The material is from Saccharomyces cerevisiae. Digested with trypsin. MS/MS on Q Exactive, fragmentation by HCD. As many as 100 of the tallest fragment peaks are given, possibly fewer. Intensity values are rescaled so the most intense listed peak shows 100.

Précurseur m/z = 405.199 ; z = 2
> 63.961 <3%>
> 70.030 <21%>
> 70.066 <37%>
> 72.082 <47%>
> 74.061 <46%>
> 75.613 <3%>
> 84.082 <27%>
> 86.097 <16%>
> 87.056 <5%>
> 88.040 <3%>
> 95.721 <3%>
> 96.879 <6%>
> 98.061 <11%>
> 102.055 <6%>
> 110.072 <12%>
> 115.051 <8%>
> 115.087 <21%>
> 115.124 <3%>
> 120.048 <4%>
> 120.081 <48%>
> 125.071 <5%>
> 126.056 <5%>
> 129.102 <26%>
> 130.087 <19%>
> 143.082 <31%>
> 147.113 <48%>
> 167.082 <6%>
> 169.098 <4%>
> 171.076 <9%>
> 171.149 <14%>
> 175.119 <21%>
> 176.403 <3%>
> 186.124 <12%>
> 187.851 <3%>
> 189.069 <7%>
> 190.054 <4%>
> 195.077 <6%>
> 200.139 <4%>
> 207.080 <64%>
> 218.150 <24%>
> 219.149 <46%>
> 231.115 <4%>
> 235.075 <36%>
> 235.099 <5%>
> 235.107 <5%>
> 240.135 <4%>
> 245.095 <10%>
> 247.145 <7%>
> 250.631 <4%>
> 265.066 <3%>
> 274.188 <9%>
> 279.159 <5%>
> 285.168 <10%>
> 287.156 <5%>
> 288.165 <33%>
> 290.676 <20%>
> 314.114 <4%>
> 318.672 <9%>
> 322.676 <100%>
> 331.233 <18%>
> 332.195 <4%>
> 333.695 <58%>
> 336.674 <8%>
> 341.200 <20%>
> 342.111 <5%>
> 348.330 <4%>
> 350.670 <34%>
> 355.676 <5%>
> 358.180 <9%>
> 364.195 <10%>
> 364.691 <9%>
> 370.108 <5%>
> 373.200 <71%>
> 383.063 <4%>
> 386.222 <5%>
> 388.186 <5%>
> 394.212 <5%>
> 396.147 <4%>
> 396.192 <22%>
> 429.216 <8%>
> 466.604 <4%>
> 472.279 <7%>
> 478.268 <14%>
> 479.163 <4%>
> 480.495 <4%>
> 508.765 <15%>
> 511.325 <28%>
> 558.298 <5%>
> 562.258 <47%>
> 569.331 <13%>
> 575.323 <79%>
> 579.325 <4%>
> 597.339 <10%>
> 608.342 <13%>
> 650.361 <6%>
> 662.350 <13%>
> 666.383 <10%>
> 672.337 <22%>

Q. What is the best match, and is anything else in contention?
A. M[Oxidation]SPM[Oxidation]IAK 99%

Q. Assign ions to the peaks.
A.
  70.066 imm P
  84.082 imm K-NH3
  86.097 imm L/I
  120.048 a1
  129.102 y1-H2O
  130.087 y1-NH3
  147.113 y1
  171.076 b2-CH4SO
  200.139 y2-H2O
  207.080 a2
  218.150 y2
  235.075 b2
  288.165 y5^2
  314.114 b3-H2O
  322.676 y6-H2O^2
  331.233 y3
  358.180 int PM[Oxidation]I
  373.200 precursor-CH4SO^2
  396.192 precursor-H2O^2
  429.216 int PM[Oxidation]IA
  478.268 y4
  479.163 b4
  511.325 y5-CH4SO
  558.298 y5-NH3
  575.323 y5
  662.350 y6

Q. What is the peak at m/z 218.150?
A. That peak, m/z 218.150, is y2: the last 2 residues (AK), charge 1+.

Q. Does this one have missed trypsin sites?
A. None were missed.

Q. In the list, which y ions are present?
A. y1, y2, y3, y4, y5 and y6.